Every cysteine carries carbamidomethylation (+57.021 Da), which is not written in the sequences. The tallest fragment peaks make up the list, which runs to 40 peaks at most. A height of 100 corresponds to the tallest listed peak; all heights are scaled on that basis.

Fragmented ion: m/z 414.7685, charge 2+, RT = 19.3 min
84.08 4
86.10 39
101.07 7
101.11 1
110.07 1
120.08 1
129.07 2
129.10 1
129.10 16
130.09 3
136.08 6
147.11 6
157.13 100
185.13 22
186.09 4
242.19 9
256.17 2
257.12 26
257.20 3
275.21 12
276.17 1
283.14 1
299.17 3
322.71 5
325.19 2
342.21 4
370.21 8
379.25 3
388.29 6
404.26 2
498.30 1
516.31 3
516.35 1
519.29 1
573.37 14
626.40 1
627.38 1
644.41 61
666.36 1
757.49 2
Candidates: {"AIAGQLKK": "almost certain"}
Monoisotopic mass: 827.5229 Da
Share of listed intensity explained: 93%
Measured neutral mass: 827.522 Da
Residues whose order the peaks leave open: none
Identified fragments: {"84.08": "imm K-NH3", "86.10": "imm L/I", "101.07": "imm Q", "101.11": "imm K", "129.07": "internal AG", "129.10": "y1-H2O+", "130.09": "y1-NH3+", "147.11": "y1+", "157.13": "a2+", "185.13": "b2+", "186.09": "internal GQ", "242.19": "internal LK", "256.17": "b3+", "257.12": "internal AGQ", "257.20": "y2-H2O+", "275.21": "y2+", "299.17": "internal GQL", "322.71": "y6++", "370.21": "internal IAGQ", "379.25": "y7++", "388.29": "y3+", "516.35": "y4+", "573.37": "y5+", "627.38": "y6-NH3+", "644.41": "y6+", "757.49": "y7+"}

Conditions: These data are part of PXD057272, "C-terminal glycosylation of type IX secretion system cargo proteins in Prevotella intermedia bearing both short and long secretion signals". The origin of the sample is Prevotella intermedia ATCC 25611 = DSM 20706. Sample details: strain: ATCC 25611; medium: brain-heart infusion and tryptic soy broth with hemin, vitamin K and cysteine; time: 24 h growth. Cleaved with trypsin. The measurements were made on Orbitrap Fusion Lumos.